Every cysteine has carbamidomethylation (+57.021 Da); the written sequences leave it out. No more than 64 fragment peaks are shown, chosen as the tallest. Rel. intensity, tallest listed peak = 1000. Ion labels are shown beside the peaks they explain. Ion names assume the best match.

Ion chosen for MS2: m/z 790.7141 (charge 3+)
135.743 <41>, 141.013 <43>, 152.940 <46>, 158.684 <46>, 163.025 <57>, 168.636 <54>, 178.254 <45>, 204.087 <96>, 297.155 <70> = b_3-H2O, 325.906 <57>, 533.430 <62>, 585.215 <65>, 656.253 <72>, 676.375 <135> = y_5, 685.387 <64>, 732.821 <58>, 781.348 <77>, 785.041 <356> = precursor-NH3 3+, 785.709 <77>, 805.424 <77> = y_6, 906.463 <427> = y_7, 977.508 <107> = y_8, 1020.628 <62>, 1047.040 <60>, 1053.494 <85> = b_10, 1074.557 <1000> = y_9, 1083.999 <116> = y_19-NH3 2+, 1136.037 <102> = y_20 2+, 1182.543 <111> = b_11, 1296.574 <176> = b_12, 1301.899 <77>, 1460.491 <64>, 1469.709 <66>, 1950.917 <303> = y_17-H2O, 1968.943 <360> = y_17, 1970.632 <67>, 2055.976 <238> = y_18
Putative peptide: VSQSPSK(+8.01)DSEENPATEER(+10.01)PEK(+8.01)
Estimated probability: 0.99
PTMs: a heavy SILAC label on K7, a heavy SILAC label on R18 and a heavy SILAC label on K21; Monoisotopic mass: 2369.1193 Da; Precursor error: +0.5 ppm; Explained intensity: 73%; Bond coverage: 10 of 20; Source protein: Syntaxin-18 (STX18, Q9P2W9); Neutral mass: 2369.120 Da

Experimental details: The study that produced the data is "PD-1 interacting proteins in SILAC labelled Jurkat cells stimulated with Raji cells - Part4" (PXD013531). Taxon: Homo sapiens. Recorded for this sample: strain: Jurkat T cells with heavy-labelled Raji B cells; material: PD-1-OST affinity-purified complexes from cell lysate; extract: Strep-Tactin affinity purification. The protease here was trypsin. The instrument in this experiment was Orbitrap Fusion Lumos. Fragment peaks have been charge-reduced to 1+ wherever their charge could be determined.